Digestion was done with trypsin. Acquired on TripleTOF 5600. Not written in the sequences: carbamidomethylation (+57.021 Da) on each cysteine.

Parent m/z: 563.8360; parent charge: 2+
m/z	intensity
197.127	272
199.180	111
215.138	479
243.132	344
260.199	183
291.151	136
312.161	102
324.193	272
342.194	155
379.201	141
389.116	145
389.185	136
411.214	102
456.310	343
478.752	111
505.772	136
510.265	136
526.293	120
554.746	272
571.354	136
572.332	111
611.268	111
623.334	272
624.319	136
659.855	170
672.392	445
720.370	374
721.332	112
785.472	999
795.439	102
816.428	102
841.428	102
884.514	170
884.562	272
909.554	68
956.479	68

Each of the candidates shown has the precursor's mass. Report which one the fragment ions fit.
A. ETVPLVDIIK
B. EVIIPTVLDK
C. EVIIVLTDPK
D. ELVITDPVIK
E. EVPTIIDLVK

Choose D, ELVITDPVIK. The counts of b and y ions that match are 1 for A, 2 for B, 2 for C, 7 for D and 0 for E.

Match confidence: almost certain
Identified fragments:
mz,ion
197.127,internal PV
215.138,a2
243.132,b2
260.199,y2
324.193,b3-18
456.310,y4
571.354,y5
672.392,y6
785.472,y7
884.562,y8